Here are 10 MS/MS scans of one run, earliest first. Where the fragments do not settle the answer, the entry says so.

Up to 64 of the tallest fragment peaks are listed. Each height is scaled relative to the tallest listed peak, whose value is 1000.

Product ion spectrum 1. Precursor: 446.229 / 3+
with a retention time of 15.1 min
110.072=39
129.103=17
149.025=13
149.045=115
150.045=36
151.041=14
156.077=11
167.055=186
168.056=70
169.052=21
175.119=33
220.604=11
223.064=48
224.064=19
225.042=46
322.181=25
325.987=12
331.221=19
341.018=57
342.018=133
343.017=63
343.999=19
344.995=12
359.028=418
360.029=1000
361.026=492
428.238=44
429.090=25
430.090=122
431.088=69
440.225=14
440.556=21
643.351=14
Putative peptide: QAGGHKDPEKNR (confidence 60%)
Explained peaks:
110.072=39 Imm-H
129.103=17 none
149.025=13 none
149.045=115 none
150.045=36 none
151.041=14 none
156.077=11 none
167.055=186 none
168.056=70 none
169.052=21 none
175.119=33 y1
220.604=11 none
223.064=48 none
224.064=19 none
225.042=46 none
322.181=25 y5 2+
325.987=12 none
331.221=19 none
341.018=57 none
342.018=133 none
343.017=63 none
343.999=19 none
344.995=12 none
359.028=418 none
360.029=1000 none
361.026=492 none
428.238=44 none
429.090=25 none
430.090=122 none
431.088=69 none
440.225=14 precursor-H2O 3+
440.556=21 precursor-NH3 3+
643.351=14 y5

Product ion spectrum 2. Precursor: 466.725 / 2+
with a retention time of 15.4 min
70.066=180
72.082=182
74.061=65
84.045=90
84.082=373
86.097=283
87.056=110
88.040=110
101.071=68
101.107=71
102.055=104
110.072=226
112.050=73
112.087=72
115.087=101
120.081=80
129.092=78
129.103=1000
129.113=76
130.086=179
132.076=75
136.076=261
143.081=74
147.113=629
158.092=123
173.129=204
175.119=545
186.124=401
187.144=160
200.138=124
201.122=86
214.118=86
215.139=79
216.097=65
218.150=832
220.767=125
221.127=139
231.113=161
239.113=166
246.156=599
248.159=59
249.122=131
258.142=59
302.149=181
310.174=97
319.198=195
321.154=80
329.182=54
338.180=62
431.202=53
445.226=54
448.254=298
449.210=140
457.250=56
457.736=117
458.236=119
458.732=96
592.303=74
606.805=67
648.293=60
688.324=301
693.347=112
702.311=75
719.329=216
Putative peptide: NVAEENTR (confidence 85%)
Modifications: none; Molecular formula: C36H61N13O16; Bonds covered: 3 of 7; Organism: Homo sapiens; Residues whose order the peaks leave open: N1-V2, E4-T7
Explained peaks:
70.066=180 none
72.082=182 Imm-V
74.061=65 Imm-T
84.045=90 Imm-E-H2O
84.082=373 none
86.097=283 none
87.056=110 a1
88.040=110 none
101.071=68 none
101.107=71 none
102.055=104 Imm-E
110.072=226 none
112.050=73 none
112.087=72 Imm-R-NH3
115.087=101 none
120.081=80 none
129.092=78 none
129.103=1000 none
129.113=76 Imm-R
130.086=179 none
132.076=75 none
136.076=261 none
143.081=74 none
147.113=629 none
158.092=123 y1-NH3
173.129=204 none
175.119=545 y1
186.124=401 a2
187.144=160 none
200.138=124 none
201.122=86 none
214.118=86 b2
215.139=79 none
216.097=65 none
218.150=832 none
220.767=125 none
221.127=139 none
231.113=161 none
239.113=166 none
246.156=599 none
248.159=59 none
249.122=131 none
258.142=59 none
302.149=181 none
310.174=97 none
319.198=195 none
321.154=80 none
329.182=54 none
338.180=62 none
431.202=53 none
445.226=54 none
448.254=298 none
449.210=140 none
457.250=56 none
457.736=117 none
458.236=119 none
458.732=96 none
592.303=74 none
606.805=67 none
648.293=60 y5
688.324=301 none
693.347=112 none
702.311=75 y6-NH3
719.329=216 y6

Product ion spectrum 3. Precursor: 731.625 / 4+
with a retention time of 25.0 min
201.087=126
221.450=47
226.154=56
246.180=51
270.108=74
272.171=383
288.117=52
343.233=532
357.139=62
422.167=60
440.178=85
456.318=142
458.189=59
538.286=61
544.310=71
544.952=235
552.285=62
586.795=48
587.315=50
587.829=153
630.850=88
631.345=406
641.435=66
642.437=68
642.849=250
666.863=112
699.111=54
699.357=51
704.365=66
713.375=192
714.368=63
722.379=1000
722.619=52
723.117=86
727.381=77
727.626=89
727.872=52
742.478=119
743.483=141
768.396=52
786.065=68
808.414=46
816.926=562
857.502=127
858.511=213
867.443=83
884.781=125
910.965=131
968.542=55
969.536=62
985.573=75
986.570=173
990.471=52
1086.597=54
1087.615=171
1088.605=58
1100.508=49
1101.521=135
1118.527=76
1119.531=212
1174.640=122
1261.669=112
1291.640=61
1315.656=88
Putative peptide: MPGGPKPGGGPGLSTPGGHPKPPHRGGGEPR (confidence 90%)
Modifications: none; Molecular formula: C126H199N43O36S; Bonds covered: 8 of 30; Organism: Homo sapiens; Residues whose order the peaks leave open: M1-K6, P7-G12, G17-H19, P20-E29, P30-R31
Explained peaks:
201.087=126 none
221.450=47 none
226.154=56 internal-PK
246.180=51 none
270.108=74 none
272.171=383 y2
288.117=52 none
343.233=532 none
357.139=62 none
422.167=60 none
440.178=85 none
456.318=142 none
458.189=59 none
538.286=61 none
544.310=71 none
544.952=235 y16 3+
552.285=62 b13 2+
586.795=48 b14-H2O 2+
587.315=50 none
587.829=153 none
630.850=88 none
631.345=406 none
641.435=66 none
642.437=68 none
642.849=250 y12 2+
666.863=112 none
699.111=54 none
699.357=51 none
704.365=66 none
713.375=192 none
714.368=63 b17-H2O 2+
722.379=1000 none
722.619=52 none
723.117=86 none
727.381=77 none
727.626=89 none
727.872=52 none
742.478=119 none
743.483=141 none
768.396=52 y15 2+
786.065=68 y25 3+
808.414=46 y16-NH3 2+
816.926=562 y16 2+
857.502=127 none
858.511=213 none
867.443=83 y17 2+
884.781=125 b29 3+
910.965=131 y18 2+
968.542=55 none
969.536=62 none
985.573=75 none
986.570=173 none
990.471=52 b12
1086.597=54 none
1087.615=171 none
1088.605=58 none
1100.508=49 none
1101.521=135 none
1118.527=76 none
1119.531=212 none
1174.640=122 none
1261.669=112 none
1291.640=61 b15
1315.656=88 none
Probable second peptide in the scan: EASSTQDTGKLPVK, charge 2, m/z 730.88; its peaks: 201.087 b2, 246.180 y2, 288.117 b3, 343.233 y3, 456.318 y4, 641.435 y6, 742.478 y7, 857.502 y8, 1118.527 b11

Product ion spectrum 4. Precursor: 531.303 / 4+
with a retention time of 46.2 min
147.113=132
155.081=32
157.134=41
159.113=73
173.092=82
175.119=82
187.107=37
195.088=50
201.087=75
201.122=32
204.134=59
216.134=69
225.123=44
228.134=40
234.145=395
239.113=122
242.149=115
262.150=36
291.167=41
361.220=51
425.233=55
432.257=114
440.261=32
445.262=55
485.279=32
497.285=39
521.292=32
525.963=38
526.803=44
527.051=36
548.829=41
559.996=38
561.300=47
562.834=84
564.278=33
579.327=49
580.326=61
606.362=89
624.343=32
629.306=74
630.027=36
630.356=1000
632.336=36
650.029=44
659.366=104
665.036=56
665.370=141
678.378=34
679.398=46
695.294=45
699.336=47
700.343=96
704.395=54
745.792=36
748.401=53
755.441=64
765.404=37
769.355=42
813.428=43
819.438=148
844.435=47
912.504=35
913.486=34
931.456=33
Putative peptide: LAELRRNGTLPWLRPDSK (confidence 60%)
Explained peaks:
147.113=132 y1
155.081=32 none
157.134=41 a2
159.113=73 none
173.092=82 internal-AE-CO
175.119=82 none
187.107=37 none
195.088=50 none
201.087=75 internal-AE
201.122=32 none
204.134=59 none
216.134=69 y2-H2O
225.123=44 none
228.134=40 none
234.145=395 y2
239.113=122 none
242.149=115 none
262.150=36 none
291.167=41 none
361.220=51 none
425.233=55 none
432.257=114 none
440.261=32 none
445.262=55 none
485.279=32 none
497.285=39 b9-H2O 2+
521.292=32 none
525.963=38 none
526.803=44 precursor-H2O 4+
527.051=36 precursor-NH3 4+
548.829=41 none
559.996=38 none
561.300=47 none
562.834=84 b10 2+
564.278=33 none
579.327=49 none
580.326=61 none
606.362=89 none
624.343=32 none
629.306=74 none
630.027=36 none
630.356=1000 b16 3+
632.336=36 none
650.029=44 none
659.366=104 b17 3+
665.036=56 none
665.370=141 none
678.378=34 none
679.398=46 none
695.294=45 none
699.336=47 none
700.343=96 none
704.395=54 b12 2+
745.792=36 none
748.401=53 none
755.441=64 none
765.404=37 internal-PWLRPD
769.355=42 none
813.428=43 none
819.438=148 none
844.435=47 none
912.504=35 none
913.486=34 none
931.456=33 none
Probable second peptide in the scan: HTFSGVASVESSSGEAFHVGK, charge 4, m/z 530.76; its peaks: 204.134 y2, 239.113 b2, 440.261 y4, 629.306 b6, 700.343 b7, 844.435 y8

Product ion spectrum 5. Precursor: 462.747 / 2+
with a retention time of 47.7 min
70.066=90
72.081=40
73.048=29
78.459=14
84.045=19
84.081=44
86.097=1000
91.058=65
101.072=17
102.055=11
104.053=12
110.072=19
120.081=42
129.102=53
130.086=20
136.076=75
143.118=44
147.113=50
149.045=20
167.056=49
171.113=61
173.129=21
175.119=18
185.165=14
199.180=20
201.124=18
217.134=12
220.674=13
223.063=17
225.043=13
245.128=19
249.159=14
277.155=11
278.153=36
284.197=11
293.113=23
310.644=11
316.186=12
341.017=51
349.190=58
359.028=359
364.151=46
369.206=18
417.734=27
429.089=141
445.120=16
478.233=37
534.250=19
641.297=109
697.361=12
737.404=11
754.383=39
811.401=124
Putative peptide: LGIYEAMK (confidence 99%)
Modifications: none; Molecular formula: C42H69N9O12S; Bonds covered: 7 of 7; Organism: Homo sapiens; Residues whose order the peaks leave open: none
Explained peaks:
70.066=90 none
72.081=40 none
73.048=29 none
78.459=14 none
84.045=19 Imm-E-H2O
84.081=44 Imm-K-NH3
86.097=1000 Imm-L/I
91.058=65 none
101.072=17 none
102.055=11 Imm-E
104.053=12 Imm-M
110.072=19 none
120.081=42 none
129.102=53 y1-H2O
130.086=20 y1-NH3
136.076=75 Imm-Y
143.118=44 a2
147.113=50 y1
149.045=20 none
167.056=49 none
171.113=61 b2
173.129=21 none
175.119=18 none
185.165=14 none
199.180=20 none
201.124=18 none
217.134=12 none
220.674=13 none
223.063=17 none
225.043=13 none
245.128=19 none
249.159=14 internal-IY-CO
277.155=11 internal-IY
278.153=36 y2
284.197=11 b3
293.113=23 internal-YE
310.644=11 none
316.186=12 none
341.017=51 none
349.190=58 y3
359.028=359 none
364.151=46 internal-YEA
369.206=18 none
417.734=27 none
429.089=141 none
445.120=16 none
478.233=37 y4
534.250=19 none
641.297=109 y5
697.361=12 none
737.404=11 none
754.383=39 y6
811.401=124 y7

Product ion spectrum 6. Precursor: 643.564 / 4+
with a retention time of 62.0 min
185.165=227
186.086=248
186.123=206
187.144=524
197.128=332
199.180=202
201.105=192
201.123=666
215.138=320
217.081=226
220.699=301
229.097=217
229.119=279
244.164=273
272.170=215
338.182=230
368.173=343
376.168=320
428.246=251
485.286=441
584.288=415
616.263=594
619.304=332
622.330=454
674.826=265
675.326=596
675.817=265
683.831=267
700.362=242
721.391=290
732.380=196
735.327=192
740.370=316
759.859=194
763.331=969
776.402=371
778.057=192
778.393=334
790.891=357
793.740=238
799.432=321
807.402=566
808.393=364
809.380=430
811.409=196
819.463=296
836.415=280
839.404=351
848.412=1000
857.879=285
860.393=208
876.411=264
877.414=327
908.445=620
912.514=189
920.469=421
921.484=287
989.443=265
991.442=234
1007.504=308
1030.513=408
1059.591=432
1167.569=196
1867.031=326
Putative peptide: DTRDQFLDTLQAHGHDVNSFVR (confidence 99%)
Modifications: none; Molecular formula: C110H167N35O37; Bonds covered: 12 of 21; Organism: Homo sapiens; Residues whose order the peaks leave open: D1-T2, R3-Q5, Q11-A12, G14-H15, N18-R22
Explained peaks:
185.165=227 none
186.086=248 none
186.123=206 none
187.144=524 none
197.128=332 none
199.180=202 none
201.105=192 none
201.123=666 none
215.138=320 none
217.081=226 b2
220.699=301 none
229.097=217 none
229.119=279 none
244.164=273 none
272.170=215 none
338.182=230 none
368.173=343 none
376.168=320 none
428.246=251 none
485.286=441 none
584.288=415 y10 2+
616.263=594 b5
619.304=332 none
622.330=454 y5
674.826=265 y12-H2O 2+
675.326=596 y12-NH3 2+
675.817=265 none
683.831=267 y12 2+
700.362=242 none
721.391=290 y6
732.380=196 none
735.327=192 none
740.370=316 y13 2+
759.859=194 none
763.331=969 b6
776.402=371 none
778.057=192 none
778.393=334 none
790.891=357 y14 2+
793.740=238 none
799.432=321 none
807.402=566 none
808.393=364 none
809.380=430 none
811.409=196 none
819.463=296 none
836.415=280 y7
839.404=351 y15-H2O 2+
848.412=1000 y15 2+
857.879=285 none
860.393=208 none
876.411=264 b7
877.414=327 none
908.445=620 none
912.514=189 none
920.469=421 none
921.484=287 none
989.443=265 none
991.442=234 b8
1007.504=308 none
1030.513=408 y9
1059.591=432 none
1167.569=196 y10
1867.031=326 none

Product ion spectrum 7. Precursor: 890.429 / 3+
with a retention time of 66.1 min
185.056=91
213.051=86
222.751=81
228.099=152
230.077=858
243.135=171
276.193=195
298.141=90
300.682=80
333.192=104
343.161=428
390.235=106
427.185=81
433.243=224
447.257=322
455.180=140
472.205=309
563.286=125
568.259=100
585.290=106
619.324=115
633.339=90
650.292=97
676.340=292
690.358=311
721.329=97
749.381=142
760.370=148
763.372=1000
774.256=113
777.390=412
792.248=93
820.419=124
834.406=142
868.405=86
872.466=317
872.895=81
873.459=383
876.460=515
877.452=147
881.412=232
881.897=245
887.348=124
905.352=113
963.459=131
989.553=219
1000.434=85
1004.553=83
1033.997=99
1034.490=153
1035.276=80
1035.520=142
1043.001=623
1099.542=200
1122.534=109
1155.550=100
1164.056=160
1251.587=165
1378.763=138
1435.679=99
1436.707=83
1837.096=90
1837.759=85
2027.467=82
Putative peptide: DNLELPSAEHQAIESSQASVETWK (confidence 99%)
Modifications: none; Molecular formula: C114H177N31O43; Bonds covered: 11 of 23; Organism: Homo sapiens; Residues whose order the peaks leave open: D1-N2, P6-I13, S16-Q17, S19-V20, E21-T22, W23-K24
Explained peaks:
185.056=91 none
213.051=86 b2-NH3
222.751=81 none
228.099=152 none
230.077=858 b2
243.135=171 none
276.193=195 none
298.141=90 none
300.682=80 none
333.192=104 y2
343.161=428 b3
390.235=106 none
427.185=81 none
433.243=224 none
447.257=322 none
455.180=140 b4-NH3
472.205=309 b4
563.286=125 y4
568.259=100 b5-NH3
585.290=106 b5
619.324=115 none
633.339=90 none
650.292=97 internal-PSAEHQ
676.340=292 none
690.358=311 none
721.329=97 none
749.381=142 y6
760.370=148 none
763.372=1000 none
774.256=113 none
777.390=412 none
792.248=93 none
820.419=124 y7
834.406=142 none
868.405=86 none
872.466=317 none
872.895=81 none
873.459=383 none
876.460=515 none
877.452=147 none
881.412=232 none
881.897=245 none
887.348=124 none
905.352=113 none
963.459=131 none
989.553=219 none
1000.434=85 none
1004.553=83 none
1033.997=99 y19-H2O 2+
1034.490=153 y19-NH3 2+
1035.276=80 none
1035.520=142 y9
1043.001=623 y19 2+
1099.542=200 y20 2+
1122.534=109 y10
1155.550=100 y21-NH3 2+
1164.056=160 y21 2+
1251.587=165 y11
1378.763=138 none
1435.679=99 none
1436.707=83 none
1837.096=90 none
1837.759=85 none
2027.467=82 none

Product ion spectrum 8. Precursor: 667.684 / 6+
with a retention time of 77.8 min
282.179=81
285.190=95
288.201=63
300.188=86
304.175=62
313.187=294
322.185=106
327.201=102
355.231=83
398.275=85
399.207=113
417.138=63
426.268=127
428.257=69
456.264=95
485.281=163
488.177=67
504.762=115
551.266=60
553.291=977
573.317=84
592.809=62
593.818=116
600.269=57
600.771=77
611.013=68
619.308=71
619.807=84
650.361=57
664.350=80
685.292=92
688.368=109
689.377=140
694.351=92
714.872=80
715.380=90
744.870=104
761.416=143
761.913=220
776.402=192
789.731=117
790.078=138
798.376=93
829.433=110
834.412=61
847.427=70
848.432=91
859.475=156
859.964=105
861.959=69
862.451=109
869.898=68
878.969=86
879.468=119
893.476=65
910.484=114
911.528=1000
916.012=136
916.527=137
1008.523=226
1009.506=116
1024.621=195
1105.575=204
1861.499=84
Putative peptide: HYLHIIENKPLYPVIYDSNGVVLSMPPIINGDHSR (confidence 90%)
Modifications: none; Molecular formula: C183H282N48O51S; Bonds covered: 12 of 34; Organism: Homo sapiens; Residues whose order the peaks leave open: H1-H4, I6-Y12, P13-V14, Y16-G20, V21-L23, S24-M25, P27-I28, N30-D32, H33-R35
Explained peaks:
282.179=81 internal-VLS-H2O
285.190=95 none
288.201=63 none
300.188=86 internal-VLS
304.175=62 none
313.187=294 none
322.185=106 none
327.201=102 none
355.231=83 none
398.275=85 none
399.207=113 y3
417.138=63 none
426.268=127 none
428.257=69 none
456.264=95 none
485.281=163 none
488.177=67 none
504.762=115 y9 2+
551.266=60 b4
553.291=977 y10 2+
573.317=84 b14 3+
592.809=62 none
593.818=116 none
600.269=57 none
600.771=77 none
611.013=68 b15 3+
619.308=71 none
619.807=84 none
650.361=57 none
664.350=80 b5
685.292=92 y6
688.368=109 none
689.377=140 none
694.351=92 none
714.872=80 none
715.380=90 none
744.870=104 none
761.416=143 b12 2+
761.913=220 b12 2+ 13C
776.402=192 none
789.731=117 b20 3+
790.078=138 none
798.376=93 y7
829.433=110 none
834.412=61 none
847.427=70 none
848.432=91 none
859.475=156 b14 2+
859.964=105 none
861.959=69 none
862.451=109 none
869.898=68 none
878.969=86 none
879.468=119 none
893.476=65 b23 3+
910.484=114 none
911.528=1000 none
916.012=136 b15 2+
916.527=137 none
1008.523=226 y9
1009.506=116 none
1024.621=195 none
1105.575=204 y10
1861.499=84 b33-H2O 2+

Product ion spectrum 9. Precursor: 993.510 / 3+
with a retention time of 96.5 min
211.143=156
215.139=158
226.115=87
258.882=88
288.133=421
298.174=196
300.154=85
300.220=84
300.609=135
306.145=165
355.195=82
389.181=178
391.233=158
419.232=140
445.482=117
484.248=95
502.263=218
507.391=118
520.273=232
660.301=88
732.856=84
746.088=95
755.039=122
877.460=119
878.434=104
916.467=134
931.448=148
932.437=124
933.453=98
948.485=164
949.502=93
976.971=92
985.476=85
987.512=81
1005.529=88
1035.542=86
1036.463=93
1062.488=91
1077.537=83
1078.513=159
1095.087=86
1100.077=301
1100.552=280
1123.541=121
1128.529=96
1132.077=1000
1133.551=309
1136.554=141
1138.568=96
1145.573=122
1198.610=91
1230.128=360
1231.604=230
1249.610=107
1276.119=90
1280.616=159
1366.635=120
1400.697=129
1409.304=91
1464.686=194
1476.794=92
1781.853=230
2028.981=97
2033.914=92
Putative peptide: ASFITPVPGGVGPMTVAM(+15.99)LMQSTVESAKR (confidence 55%); or ASFITPVPGGVGPM(+15.99)TVAMLMQSTVESAKR (confidence 25%); or ASFITPVPGGVGPMTVAMLM(+15.99)QSTVESAKR (confidence 5%)
Organism: Homo sapiens
Explained peaks, assuming the first:
211.143=156 none
215.139=158 none
226.115=87 none
258.882=88 none
288.133=421 b3-H2O
298.174=196 internal-TPV
300.154=85 none
300.220=84 none
300.609=135 none
306.145=165 b3
355.195=82 none
389.181=178 none
391.233=158 a4
419.232=140 b4
445.482=117 none
484.248=95 none
502.263=218 b5-H2O
507.391=118 none
520.273=232 b5
660.301=88 none
732.856=84 none
746.088=95 none
755.039=122 none
877.460=119 y8
878.434=104 none
916.467=134 y17-CH4SO 2+
931.448=148 none
932.437=124 none
933.453=98 none
948.485=164 y17 2+
949.502=93 none
976.971=92 y18 2+
985.476=85 none
987.512=81 precursor-H2O 3+
1005.529=88 y9
1035.542=86 none
1036.463=93 none
1062.488=91 none
1077.537=83 none
1078.513=159 none
1095.087=86 none
1100.077=301 none
1100.552=280 none
1123.541=121 y22-NH3 2+
1128.529=96 none
1132.077=1000 y22 2+
1133.551=309 none
1136.554=141 y10
1138.568=96 none
1145.573=122 none
1198.610=91 none
1230.128=360 y24 2+
1231.604=230 none
1249.610=107 none
1276.119=90 none
1280.616=159 none
1366.635=120 none
1400.697=129 none
1409.304=91 none
1464.686=194 none
1476.794=92 none
1781.853=230 y16-NH3
2028.981=97 none
2033.914=92 none
Probable second peptide in the scan: IGYNPDTVAFVPISGWNGDNM(+15.99)LEPSANM(+15.99)PWFKGWK, charge 4, m/z 993.47; its peaks: 660.301 b6, 931.448 b9, 1078.513 b10, 1280.616 y10

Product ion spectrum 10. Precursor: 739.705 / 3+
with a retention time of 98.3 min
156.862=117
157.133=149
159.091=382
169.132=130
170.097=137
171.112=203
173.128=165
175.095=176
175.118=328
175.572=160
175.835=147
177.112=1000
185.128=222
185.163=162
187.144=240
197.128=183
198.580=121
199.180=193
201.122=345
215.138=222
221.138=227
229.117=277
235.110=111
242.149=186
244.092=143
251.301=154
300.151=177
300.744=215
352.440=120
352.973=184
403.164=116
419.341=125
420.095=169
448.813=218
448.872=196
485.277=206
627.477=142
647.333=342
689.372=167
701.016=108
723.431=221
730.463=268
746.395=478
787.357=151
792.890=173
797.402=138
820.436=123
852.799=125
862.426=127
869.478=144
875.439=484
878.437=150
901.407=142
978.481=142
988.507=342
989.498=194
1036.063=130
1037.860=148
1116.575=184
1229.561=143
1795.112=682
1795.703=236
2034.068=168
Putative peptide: (-17.03)-QDFGDKINSLQLEVEELTR (confidence 90%)
Modifications: cyclisation to pyroglutamate on the N-terminus; Molecular formula: C96H153N25O35; Bonds covered: 8 of 18; Residues whose order the peaks leave open: Q1-I7, S9-L10, E15-T18
Explained peaks:
156.862=117 none
157.133=149 none
159.091=382 none
169.132=130 none
170.097=137 none
171.112=203 none
173.128=165 none
175.095=176 none
175.118=328 y1
175.572=160 none
175.835=147 none
177.112=1000 none
185.128=222 none
185.163=162 none
187.144=240 none
197.128=183 none
198.580=121 none
199.180=193 none
201.122=345 none
215.138=222 none
221.138=227 none
229.117=277 none
235.110=111 none
242.149=186 none
244.092=143 none
251.301=154 none
300.151=177 none
300.744=215 none
352.440=120 none
352.973=184 none
403.164=116 none
419.341=125 none
420.095=169 none
448.813=218 none
448.872=196 none
485.277=206 none
627.477=142 none
647.333=342 y5
689.372=167 none
701.016=108 none
723.431=221 none
730.463=268 none
746.395=478 y6
787.357=151 b7
792.890=173 none
797.402=138 none
820.436=123 none
852.799=125 none
862.426=127 none
869.478=144 none
875.439=484 y7
878.437=150 none
901.407=142 b8
978.481=142 none
988.507=342 y8
989.498=194 none
1036.063=130 none
1037.860=148 none
1116.575=184 y9
1229.561=143 b11
1795.112=682 none
1795.703=236 none
2034.068=168 none

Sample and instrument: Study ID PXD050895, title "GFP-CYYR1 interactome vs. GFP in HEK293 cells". The sample derives from Homo sapiens. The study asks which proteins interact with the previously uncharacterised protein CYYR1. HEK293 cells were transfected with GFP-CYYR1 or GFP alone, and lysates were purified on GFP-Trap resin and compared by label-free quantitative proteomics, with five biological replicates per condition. Sample details: strain: HEK293; material: cell lysate; extract: GFP-Trap affinity pull-down. The protease here was trypsin. For these measurements the instrument was Q Exactive HF-X and fragmentation was done by HCD.